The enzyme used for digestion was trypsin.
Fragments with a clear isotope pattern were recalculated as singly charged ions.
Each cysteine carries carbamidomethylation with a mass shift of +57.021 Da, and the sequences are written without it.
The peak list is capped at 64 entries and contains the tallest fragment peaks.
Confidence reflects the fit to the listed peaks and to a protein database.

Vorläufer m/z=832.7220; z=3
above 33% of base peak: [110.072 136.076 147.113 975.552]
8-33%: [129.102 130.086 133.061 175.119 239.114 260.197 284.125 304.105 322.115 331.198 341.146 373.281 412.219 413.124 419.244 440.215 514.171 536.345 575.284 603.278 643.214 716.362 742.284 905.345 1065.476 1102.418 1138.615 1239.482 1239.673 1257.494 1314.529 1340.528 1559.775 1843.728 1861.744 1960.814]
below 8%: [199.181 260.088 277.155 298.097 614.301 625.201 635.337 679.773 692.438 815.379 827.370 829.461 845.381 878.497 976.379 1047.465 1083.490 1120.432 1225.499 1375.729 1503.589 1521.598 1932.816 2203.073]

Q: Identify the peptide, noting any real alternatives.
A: DCHTEVYAGSHTYPGEGVYLLK
Estimated probability: 99%

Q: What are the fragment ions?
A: 110.072 imm H | 975.552 y(9) | 136.076 imm Y | 147.113 y(1) | 260.197 y(2) | 129.102 y(1)-H2O | 1861.744 b(17) | 1340.528 b(12)-H2O | 130.086 y(1)-NH3 | 413.124 b(3) | 742.284 b(6) | 341.146 int. PGEG | 1138.615 y(10) | 536.345 y(4) | 1960.814 b(18) | 239.114 int. HT | 643.214 b(5) | 440.215 int. PGEGV | 514.171 b(4) | 603.278 int. PGEGVY | 322.115 b(5)^2 | 1239.673 y(11) | 284.125 int. PGE | 1843.728 b(17)-H2O | 373.281 y(3) | 1257.494 b(11) | 905.345 b(7) | 1239.482 b(11)-H2O | 1102.418 b(10)-H2O | 298.097 int. CH | 1503.589 b(13)-H2O | 679.773 b(12)^2 | 625.201 b(5)-H2O | 1932.816 a(18) | 1521.598 b(13) | 2203.073 y(20)-H2O | 277.155 int. YL | 692.438 y(6) | 976.379 b(8) | 1120.432 b(10) | 878.497 y(8)

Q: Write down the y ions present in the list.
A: y1, y2, y3, y4, y6, y8, y9, y10 and y11.

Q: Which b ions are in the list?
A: b3, b4, b5, b6, b7, b8, b10, b11, b12, b13, b17 and b18.